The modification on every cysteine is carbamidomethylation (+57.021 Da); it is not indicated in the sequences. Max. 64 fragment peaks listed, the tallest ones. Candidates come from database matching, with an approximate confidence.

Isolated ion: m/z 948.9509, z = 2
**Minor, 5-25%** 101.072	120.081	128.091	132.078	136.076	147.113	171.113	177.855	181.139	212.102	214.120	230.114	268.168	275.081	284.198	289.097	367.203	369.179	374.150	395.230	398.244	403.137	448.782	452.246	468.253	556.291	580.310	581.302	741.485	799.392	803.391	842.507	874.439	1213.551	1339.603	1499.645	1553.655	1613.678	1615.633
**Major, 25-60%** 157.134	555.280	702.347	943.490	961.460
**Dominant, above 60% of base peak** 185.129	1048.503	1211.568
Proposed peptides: {"ALVNCQYSSATFSTGER[+6.0201]": "99%"}
Formula: C73[13C]6H123N23O29S
Calculated mass: 1895.8779 Da
Matched intensity: 73%
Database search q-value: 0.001
From protein: Exosome complex component RRP41 (EXOSC4, Q9NPD3)
Residues: 70-86
Species: Homo sapiens
Residues the ladder does not order: A1-L2, G15-E16
Identified fragments:
y1	181.139
y3	367.203
y4	468.253
y5	555.280
y6	702.347
y7	803.391
y8	874.439
y9	961.460
y10	1048.503
y11	1211.568
y12	1339.603
y13	1499.645
y14	1613.678
b2	185.129
b3	284.198
b4	398.244
a2	157.134
internal-VN	214.120
internal-NC	275.081
internal-CQ	289.097
internal-VNC	374.150
internal-NCQ	403.137
immonium Q	101.072
immonium F	120.081
immonium Y	136.076

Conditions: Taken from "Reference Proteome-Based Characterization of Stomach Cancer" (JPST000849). Organism: Homo sapiens. Quantitative proteomic characterization of stomach (gastric) cancer cell lines using a SILAC-labelled reference proteome as an internal standard. Several gastric cancer cell lines (SNU-1, SNU-5, SNU-16, MKN-45, MKN-74) were analysed with replicates and peptide fractionation. Protease used: trypsin. Precursors were fragmented using HCD; instrument: Q Exactive.